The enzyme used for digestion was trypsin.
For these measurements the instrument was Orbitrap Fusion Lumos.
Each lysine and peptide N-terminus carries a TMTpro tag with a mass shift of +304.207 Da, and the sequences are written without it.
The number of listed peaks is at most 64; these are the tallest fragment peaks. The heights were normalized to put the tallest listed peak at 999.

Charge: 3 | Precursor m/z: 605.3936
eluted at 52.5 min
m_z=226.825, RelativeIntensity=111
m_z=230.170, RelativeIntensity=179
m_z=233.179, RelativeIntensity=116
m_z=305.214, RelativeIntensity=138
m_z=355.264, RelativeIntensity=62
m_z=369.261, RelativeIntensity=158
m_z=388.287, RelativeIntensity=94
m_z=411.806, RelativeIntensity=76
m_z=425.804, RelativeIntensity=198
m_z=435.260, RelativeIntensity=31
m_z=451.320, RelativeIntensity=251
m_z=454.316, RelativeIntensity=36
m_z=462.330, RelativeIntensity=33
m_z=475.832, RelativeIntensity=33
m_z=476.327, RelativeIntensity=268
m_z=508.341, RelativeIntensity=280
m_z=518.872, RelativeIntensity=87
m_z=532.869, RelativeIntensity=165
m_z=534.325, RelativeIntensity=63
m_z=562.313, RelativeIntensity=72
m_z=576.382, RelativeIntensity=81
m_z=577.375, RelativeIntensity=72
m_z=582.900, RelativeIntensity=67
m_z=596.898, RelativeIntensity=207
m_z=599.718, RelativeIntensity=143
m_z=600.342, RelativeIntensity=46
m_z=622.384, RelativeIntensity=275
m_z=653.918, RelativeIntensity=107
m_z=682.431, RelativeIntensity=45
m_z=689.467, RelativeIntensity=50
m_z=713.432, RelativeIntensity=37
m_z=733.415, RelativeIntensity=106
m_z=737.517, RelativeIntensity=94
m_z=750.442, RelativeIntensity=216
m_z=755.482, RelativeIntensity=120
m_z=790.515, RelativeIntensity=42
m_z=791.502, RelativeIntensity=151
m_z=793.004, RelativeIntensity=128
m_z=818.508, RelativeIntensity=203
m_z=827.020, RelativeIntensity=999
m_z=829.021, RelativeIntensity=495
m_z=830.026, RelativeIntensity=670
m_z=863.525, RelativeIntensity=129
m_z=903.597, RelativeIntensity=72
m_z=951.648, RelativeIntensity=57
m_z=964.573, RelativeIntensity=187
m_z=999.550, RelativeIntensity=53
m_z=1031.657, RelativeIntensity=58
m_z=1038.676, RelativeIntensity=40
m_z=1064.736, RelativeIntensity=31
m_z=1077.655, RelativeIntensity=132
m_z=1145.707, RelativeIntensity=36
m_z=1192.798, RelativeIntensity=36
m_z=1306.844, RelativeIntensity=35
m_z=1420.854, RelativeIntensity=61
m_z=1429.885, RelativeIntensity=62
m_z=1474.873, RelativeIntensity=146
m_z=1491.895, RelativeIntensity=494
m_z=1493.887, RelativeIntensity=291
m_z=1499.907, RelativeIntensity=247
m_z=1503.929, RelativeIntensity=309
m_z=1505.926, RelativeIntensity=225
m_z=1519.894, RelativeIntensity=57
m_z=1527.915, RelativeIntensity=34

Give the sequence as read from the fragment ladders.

The precursor is at m/z 605.3936, its charge is 3+, and its neutral mass is 1813.159 Da.

The y ions, taken from the C-terminus, build up from water plus a proton (19.018):
y1 451.320: +432.302 = K(+304.21)
y2 508.341: +57.021 = G
y3 622.384: +114.043 = N
y4 750.442: +128.058 = Q
y5 863.525: +113.083 = L/I
y6 964.573: +101.048 = T
y7 1077.655: +113.082 = L/I
From the final y ion to the whole peptide (MH+): 736.51 = K(+304.21) with the terminal +304.21

Reading from the N-terminal end, the b series starts at a proton (1.007):
b1 737.517: +736.510 = K(+304.21) with the terminal +304.21
b3 951.648: +214.131 = tentatively L/I + T, order unknown
b4 1064.736: +113.088 = L/I
b5 1192.798: +128.062 = Q
b6 1306.844: +114.046 = N
(MH+ - H2O) less the final b ion: 489.31 = tentatively G + K(+304.21), order unknown

Peptide: KITLQNGK | calculated mass: 1813.161 Da. The ladders do not distinguish L from I.

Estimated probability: 0.99
Fragment assignments: 451.320 y1 +K, 508.341 y2 +G, 622.384 y3 +N, 750.442 y4 +Q, 863.525 y5 +L, 964.573 y6 +T, 1077.655 y7 +I, 737.517 b1 +K, 369.261 b1^2+, 425.804 b2^2+ +I, 951.648 b3 +T, 476.327 b3^2+, 1064.736 b4 +L, 532.869 b4^2+, 1192.798 b5 +Q, 596.898 b5^2+, 1306.844 b6 +N, 653.918 b6^2+, 682.431 b7^2+ +G, 733.415 y4-NH3, 599.718 p-NH3^3+, 305.214 cleaved tag